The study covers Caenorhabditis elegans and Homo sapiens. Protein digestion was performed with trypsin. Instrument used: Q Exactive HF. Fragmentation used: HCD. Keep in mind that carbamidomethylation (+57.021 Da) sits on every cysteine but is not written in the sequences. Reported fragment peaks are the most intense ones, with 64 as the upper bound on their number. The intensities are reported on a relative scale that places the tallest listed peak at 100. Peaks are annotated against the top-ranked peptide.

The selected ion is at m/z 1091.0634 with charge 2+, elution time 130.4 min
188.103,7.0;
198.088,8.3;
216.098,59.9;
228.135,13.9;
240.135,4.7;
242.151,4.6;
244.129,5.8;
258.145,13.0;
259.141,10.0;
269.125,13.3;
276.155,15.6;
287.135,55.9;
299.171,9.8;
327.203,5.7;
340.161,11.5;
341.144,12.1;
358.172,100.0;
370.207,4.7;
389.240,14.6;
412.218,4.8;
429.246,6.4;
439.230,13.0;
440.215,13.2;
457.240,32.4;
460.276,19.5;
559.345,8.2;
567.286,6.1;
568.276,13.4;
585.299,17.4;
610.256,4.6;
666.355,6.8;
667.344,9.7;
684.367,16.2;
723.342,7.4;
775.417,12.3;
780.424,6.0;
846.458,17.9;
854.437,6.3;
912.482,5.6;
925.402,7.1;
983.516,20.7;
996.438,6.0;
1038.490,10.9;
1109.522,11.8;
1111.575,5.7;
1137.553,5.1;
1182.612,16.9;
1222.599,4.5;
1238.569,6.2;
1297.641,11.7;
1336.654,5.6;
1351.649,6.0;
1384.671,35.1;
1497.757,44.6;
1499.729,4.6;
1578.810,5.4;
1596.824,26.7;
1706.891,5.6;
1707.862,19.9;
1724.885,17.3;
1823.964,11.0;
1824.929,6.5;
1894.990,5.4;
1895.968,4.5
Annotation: a(2) 188.10, b(2)-H2O 198.09, b(2) 216.10, internal VQ 228.14, internal AAV 242.15, internal TAA 244.13, y(2)-H2O 258.15, a(3) 259.14, b(3)-H2O 269.13, y(2) 276.16, b(3) 287.14, internal AVQ 299.17, internal VQV 327.20, b(4)-H2O 340.16, b(4)-NH3 341.14, b(4) 358.17, internal AAVQ 370.21, y(3) 389.24, a(5) 429.25, b(5)-H2O 439.23, b(5)-NH3 440.22, b(5) 457.24, y(4) 460.28, y(5) 559.35, b(6)-H2O 567.29, b(6)-NH3 568.28, b(6) 585.30, b(7)-H2O 666.36, b(7)-NH3 667.34, b(7) 684.37, y(7) 775.42, b(8)-NH3 780.42, y(8) 846.46, y(16)-NH3(2+) 854.44, y(17)(2+) 912.48, y(9) 983.52, y(10) 1111.58, y(11) 1182.61, y(12) 1297.64, y(13) 1384.67, y(14) 1497.76, y(15)-H2O 1578.81, y(15) 1596.82, y(16)-NH3 1707.86, y(16) 1724.89, y(17) 1823.96, y(18) 1894.99
Candidate sequences: {"NTAAVQVLSDAQHASEVALEK": "99%"}
PTMs: none
Molecular formula: C92H153N27O34
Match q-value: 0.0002
Protein match: Peptidase_M16 domain-containing protein (ucr-2.1, G5EDD1)
Position in protein: 349-369